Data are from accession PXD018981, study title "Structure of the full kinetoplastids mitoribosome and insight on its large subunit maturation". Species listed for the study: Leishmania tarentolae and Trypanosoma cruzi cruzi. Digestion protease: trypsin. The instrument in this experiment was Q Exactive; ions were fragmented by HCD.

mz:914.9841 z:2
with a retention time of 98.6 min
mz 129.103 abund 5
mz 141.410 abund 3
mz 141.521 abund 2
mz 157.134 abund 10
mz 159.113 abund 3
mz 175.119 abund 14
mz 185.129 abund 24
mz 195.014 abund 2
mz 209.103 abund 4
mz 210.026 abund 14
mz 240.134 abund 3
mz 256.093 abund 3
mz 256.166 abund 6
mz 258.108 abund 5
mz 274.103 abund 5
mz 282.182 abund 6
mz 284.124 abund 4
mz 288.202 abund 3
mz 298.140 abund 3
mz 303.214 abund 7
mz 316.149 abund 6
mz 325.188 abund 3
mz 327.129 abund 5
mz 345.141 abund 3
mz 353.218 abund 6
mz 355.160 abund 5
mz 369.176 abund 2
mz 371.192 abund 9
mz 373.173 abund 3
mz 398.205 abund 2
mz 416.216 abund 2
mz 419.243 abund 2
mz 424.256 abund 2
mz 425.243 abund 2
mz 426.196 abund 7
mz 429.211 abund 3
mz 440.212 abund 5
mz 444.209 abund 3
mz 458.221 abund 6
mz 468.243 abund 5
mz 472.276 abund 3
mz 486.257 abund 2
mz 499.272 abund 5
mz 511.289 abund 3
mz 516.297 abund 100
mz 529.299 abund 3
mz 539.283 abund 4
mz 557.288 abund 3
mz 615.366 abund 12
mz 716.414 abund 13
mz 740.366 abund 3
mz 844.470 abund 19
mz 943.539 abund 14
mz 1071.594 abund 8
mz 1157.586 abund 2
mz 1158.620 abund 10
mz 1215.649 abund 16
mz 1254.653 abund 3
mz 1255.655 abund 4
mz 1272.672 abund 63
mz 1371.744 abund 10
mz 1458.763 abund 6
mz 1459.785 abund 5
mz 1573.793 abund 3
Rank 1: LAADSVGGSQVQTVPMIR (99%)
PTMs: none; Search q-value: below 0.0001; Protein: ATPase alpha subunit (LtaPh_0505031, A0A640K8A1); Residues: 427-444; Organism: Leishmania tarentolae
Explained peaks:
m/z 157.134: a2
m/z 175.119: y1
m/z 185.129: b2
m/z 256.093: int(ADS-H2O)
m/z 256.166: b3
m/z 258.108: int(AAD)
m/z 274.103: int(ADS)
m/z 288.202: y2
m/z 345.141: int(AADS)
m/z 371.192: b4
m/z 373.173: int(ADSV)
m/z 419.243: y3
m/z 440.212: b5-H2O
m/z 458.221: b5
m/z 499.272: y4-NH3
m/z 516.297: y4
m/z 529.299: a6
m/z 539.283: b6-H2O
m/z 557.288: b6
m/z 615.366: y5
m/z 716.414: y6
m/z 844.470: y7
m/z 943.539: y8
m/z 1071.594: y9
m/z 1158.620: y10
m/z 1215.649: y11
m/z 1254.653: y12-H2O
m/z 1255.655: y12-NH3
m/z 1272.672: y12
m/z 1371.744: y13
m/z 1458.763: y14
m/z 1573.793: y15